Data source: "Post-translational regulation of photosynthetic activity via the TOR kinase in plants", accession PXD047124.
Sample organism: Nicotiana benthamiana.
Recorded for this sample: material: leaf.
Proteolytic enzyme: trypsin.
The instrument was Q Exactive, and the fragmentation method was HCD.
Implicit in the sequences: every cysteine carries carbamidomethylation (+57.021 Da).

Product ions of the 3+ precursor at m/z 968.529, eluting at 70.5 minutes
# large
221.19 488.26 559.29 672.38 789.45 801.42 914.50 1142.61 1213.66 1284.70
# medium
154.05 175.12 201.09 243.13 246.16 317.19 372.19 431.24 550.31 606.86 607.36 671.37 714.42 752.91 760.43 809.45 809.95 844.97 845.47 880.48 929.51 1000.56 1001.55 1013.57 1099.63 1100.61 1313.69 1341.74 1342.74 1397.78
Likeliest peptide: VGSGAPVYLSAVLEYLAAEVLELAGNAAR - 90%
Formula: C131H211N33O41 | Calculated mass: 2902.5440 Da | Cleavages seen: 15 of 28 | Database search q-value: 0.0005 | Measured neutral mass: 2902.565 Da | Residues whose order the peaks leave open: V1-A5, P6-Y15
Ions assigned: 175.12: y1+ | 201.09: int AE | 243.13: int LE | 246.16: y2+ | 317.19: y3+ | 372.19: b5+ | 431.24: y4+ | 488.26: y5+ | 559.29: y6+ | 672.38: y7+ | 801.42: y8+ | 914.50: y9+ | 1013.57: y10+ | 1142.61: y11+ | 1213.66: y12+ | 1284.70: y13+ | 1397.78: y14+